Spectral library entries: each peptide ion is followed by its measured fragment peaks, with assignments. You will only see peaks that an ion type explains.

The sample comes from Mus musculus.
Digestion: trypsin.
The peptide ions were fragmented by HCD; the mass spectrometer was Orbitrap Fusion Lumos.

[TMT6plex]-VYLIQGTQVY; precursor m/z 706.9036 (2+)
136.076	4	Imm-Y
141.066	4	internal GT-H2O
158.092	2	internal QG-CO
159.076	3	internal GT
182.081	6	y1
186.087	4	internal QG
230.113	3	internal TQ
230.170	9	intact tag
242.150	3	internal IQ
269.125	12	internal QGT-H2O
281.150	3	y2
287.135	3	internal QGT
301.244	5	a1
329.239	14	b1
464.307	3	a2
492.302	36	b2
577.391	10	a3
605.386	100	b3
690.475	6	a4
718.470	69	b4
818.533	4	a5
846.528	23	b5
903.550	14	b6
976.603	3	a7
986.586	10	b7-H2O
1004.597	7	b7
1132.656	3	b8
How sure: 0.99

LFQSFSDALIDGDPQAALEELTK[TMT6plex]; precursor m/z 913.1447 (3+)
120.081	29	Imm-F
187.071	8	internal DA
215.139	8	internal LT
226.119	48	internal PQ
230.170	35	intact tag
233.165	13	a2
243.134	8	internal LE
261.160	8	b2
276.135	10	internal FQ
297.156	27	internal PQA
368.193	14	internal PQAA
376.276	78	y1
389.219	9	b3
477.324	100	y2
590.408	51	y3
701.441	13	y4-H2O
719.451	52	y4
830.483	13	y5-H2O
848.493	59	y5
896.416	11	b8
961.577	33	y6
1009.499	8	b9
1032.614	27	y7
1103.651	15	y8
How sure: 0.99